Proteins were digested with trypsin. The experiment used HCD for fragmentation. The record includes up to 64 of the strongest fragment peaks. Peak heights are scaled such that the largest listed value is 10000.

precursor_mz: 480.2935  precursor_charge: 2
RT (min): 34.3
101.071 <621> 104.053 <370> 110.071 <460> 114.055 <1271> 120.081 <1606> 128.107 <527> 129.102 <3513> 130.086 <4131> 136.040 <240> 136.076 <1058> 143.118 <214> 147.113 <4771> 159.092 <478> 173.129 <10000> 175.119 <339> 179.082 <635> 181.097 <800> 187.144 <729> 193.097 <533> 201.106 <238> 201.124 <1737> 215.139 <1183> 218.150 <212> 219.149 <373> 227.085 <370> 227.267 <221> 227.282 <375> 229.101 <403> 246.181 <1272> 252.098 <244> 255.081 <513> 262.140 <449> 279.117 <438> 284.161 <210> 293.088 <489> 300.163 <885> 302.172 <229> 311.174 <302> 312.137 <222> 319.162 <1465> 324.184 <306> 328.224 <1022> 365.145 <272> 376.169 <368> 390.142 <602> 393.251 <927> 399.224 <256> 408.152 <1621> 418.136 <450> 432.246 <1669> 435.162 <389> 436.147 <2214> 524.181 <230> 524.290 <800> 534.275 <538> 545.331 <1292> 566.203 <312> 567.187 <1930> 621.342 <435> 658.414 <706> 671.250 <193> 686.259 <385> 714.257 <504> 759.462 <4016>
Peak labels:
* 147.11 = y1
* 262.14 = y2
* 319.16 = y3
* 432.25 = y4
* 545.33 = y5
* 658.41 = y6
* 759.46 = y7
* 201.12 = b2
* 302.17 = b3
* 129.10 = y1-18
* 130.09 = y1-17
* 284.16 = b3-18
* 173.13 = a2
* 187.14 = int TL-28
* 215.14 = int TL
* 328.22 = int TLL
* 399.22 = int LLGD
Possible sequences: {"TVTLLLGDK": "99%"}
Modified residues: none
Molecular formula: C43H78N10O14
Backbone bonds with an ion: 7 of 8
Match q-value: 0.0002
Precursor neutral mass: 958.572 Da
Stretches of unproven order: T1-V2